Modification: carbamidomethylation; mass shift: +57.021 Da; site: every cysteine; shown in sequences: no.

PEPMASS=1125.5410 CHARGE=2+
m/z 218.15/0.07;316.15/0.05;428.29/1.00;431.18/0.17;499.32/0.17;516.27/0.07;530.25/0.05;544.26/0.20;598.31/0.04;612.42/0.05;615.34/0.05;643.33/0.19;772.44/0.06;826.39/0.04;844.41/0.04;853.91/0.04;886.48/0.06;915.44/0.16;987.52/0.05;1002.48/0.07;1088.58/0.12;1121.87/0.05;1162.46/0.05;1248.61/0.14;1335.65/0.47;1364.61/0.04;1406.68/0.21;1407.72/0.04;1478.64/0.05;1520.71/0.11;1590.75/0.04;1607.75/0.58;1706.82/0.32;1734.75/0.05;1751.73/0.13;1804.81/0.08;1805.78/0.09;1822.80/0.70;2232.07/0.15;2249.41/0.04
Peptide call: SDIDIVSNASCTTNCLAPLAK
P(correct): 65%
Other candidates: SDLDIVSNASCTTNCLAPLAK (confidence 35%)
Leucine and isoleucine cannot be told apart here.
Annotated peaks for the first candidate:
| m/z | ion |
|---|---|
| 218.15 | y2 |
| 428.29 | y4 |
| 499.32 | y5 |
| 612.42 | y6 |
| 772.44 | y7 |
| 886.48 | y8 |
| 987.52 | y9 |
| 1088.58 | y10 |
| 1248.61 | y11 |
| 1335.65 | y12 |
| 1406.68 | y13 |
| 1520.71 | y14 |
| 1607.75 | y15 |
| 1706.82 | y16 |
| 853.91 | y16^2 |
| 316.15 | b3 |
| 431.18 | b4 |
| 544.26 | b5 |
| 643.33 | b6 |
| 844.41 | b8 |
| 915.44 | b9 |
| 1002.48 | b10 |
| 1364.61 | b13 |
| 1478.64 | b14 |
| 1751.73 | b16 |
| 1822.80 | b17 |
| 1590.75 | y15-17 |
| 826.39 | b8-18 |
| 1734.75 | b16-17 |
| 1804.81 | b17-18 |
| 1805.78 | b17-17 |
| 516.27 | a5 |
| 615.34 | a6 |

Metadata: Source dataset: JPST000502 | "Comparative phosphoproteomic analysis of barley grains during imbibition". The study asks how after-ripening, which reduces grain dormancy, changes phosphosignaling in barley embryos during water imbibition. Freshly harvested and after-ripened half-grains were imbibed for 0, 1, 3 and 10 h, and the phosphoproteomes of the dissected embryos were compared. Sample details: organism: Hordeum vulgare; strain: Golden Promise; material: embryo; extract: phosphopeptide enrichment (HAMMOC, titania). The peptides come from proteins digested with trypsin. MS instrument: TripleTOF 5600.